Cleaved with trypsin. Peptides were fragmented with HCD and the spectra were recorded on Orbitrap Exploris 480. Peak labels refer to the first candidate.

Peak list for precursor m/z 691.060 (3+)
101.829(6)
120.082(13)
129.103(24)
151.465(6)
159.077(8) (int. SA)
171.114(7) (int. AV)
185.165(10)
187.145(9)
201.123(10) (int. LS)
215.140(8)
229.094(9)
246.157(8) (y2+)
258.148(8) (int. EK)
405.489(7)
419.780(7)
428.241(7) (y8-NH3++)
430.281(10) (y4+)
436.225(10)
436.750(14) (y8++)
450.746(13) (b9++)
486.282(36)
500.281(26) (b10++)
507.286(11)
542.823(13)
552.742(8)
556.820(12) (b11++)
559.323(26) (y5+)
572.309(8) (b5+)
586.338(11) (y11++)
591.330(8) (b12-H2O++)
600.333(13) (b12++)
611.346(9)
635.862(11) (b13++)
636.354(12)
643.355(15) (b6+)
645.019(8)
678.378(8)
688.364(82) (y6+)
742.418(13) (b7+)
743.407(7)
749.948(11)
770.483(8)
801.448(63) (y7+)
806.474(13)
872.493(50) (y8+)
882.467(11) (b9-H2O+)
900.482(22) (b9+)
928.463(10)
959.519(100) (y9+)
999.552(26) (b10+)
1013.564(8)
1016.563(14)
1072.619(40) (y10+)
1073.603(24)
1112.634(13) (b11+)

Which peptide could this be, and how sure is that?
KDAEKAVSAVLSAIEEALAR
Est. probability: 0.90

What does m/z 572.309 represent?
m/z 572.309 is labelled b5+, which refers to the first 5 residues (KDAEK), charge 1+.